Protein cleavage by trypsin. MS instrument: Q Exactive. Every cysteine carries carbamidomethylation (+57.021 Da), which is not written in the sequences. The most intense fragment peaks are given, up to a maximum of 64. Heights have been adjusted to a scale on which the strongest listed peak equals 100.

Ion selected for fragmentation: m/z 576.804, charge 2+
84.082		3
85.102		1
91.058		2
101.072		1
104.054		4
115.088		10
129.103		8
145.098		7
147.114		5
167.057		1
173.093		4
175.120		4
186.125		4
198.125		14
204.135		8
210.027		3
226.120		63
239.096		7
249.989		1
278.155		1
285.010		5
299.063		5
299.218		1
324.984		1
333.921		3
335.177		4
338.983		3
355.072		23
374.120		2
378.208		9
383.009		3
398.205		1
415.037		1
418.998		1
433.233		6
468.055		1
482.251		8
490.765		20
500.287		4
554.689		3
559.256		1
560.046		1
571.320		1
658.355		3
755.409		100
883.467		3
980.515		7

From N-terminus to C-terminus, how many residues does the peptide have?
Residues: 11.

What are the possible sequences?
{"TAPQPSAPVER": 0.99}

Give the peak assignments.
imm Q (101.07), a2 (145.10), b2 (173.09), y1 (175.12), int PQ-CO (198.13), int PQ (226.12), y7 2+ (378.21), b4 (398.21), y8-H2O 2+ (433.23), y9-NH3 2+ (482.25), y9 2+ (490.77), y4 (500.29), y5 (571.32), y6 (658.36), y7 (755.41), y8 (883.47), y9 (980.52)

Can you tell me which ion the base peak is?
m/z: 755.409 | Ion: y7 | Description: the last 7 residues (PSAPVER), charge 1+

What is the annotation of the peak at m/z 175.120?
You are looking at y1 at m/z 175.120, which corresponds to the last residue (R), charge 1+.

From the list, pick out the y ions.
y1, y4, y5, y6, y7, y8 and y9.

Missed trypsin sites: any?
Zero missed sites.